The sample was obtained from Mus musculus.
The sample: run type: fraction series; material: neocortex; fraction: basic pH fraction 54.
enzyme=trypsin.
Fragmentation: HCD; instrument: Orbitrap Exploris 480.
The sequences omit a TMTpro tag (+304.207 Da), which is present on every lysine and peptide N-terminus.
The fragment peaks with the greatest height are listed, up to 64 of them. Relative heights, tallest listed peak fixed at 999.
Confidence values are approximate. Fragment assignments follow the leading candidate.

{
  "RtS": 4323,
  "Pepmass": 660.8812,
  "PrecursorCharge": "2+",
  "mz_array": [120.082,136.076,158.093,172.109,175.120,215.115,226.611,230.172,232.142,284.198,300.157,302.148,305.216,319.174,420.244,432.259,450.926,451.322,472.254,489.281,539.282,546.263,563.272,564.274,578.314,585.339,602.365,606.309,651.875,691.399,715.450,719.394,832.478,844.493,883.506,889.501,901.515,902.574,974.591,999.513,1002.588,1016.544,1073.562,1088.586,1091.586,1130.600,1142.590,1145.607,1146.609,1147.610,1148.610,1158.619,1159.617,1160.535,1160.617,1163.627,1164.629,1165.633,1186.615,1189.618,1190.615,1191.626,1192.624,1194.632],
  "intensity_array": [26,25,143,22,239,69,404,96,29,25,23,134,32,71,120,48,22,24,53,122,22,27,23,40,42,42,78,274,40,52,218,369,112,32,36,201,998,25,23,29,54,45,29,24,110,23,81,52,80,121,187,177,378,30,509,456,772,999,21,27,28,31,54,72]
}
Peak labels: 175.120 is y1 +R; 232.142 is y2 +G; 319.174 is y3 +S; 432.259 is y4 +L; 489.281 is y5 +G; 602.365 is y6 +I; 715.450 is y7 +I; 844.493 is y8 +E; 901.515 is y9 +G; 420.244 is b1 +D; 606.309 is b3 +GE; 719.394 is b4 +I; 832.478 is b5 +I; 889.501 is b6 +G; 1002.588 is b7 +L; 158.093 is y1-NH3; 215.115 is y2-NH3; 302.148 is y3-NH3; 472.254 is y5-NH3; 585.339 is y6-NH3; 883.506 is y9-H2O; 578.314 is a3; 691.399 is a4; 974.591 is a7; 651.875 is prec-H2O²⁺; 284.198 is internal-IIG; 300.157 is internal-GEI; 305.216 is whole tag
Candidate: DGEIIGLSGR, 99%
Mass error: +8.2 ppm
Intensity explained: 42%
Backbone bonds with an ion: 9 of 9
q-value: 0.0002
Order not shown by the fragments: none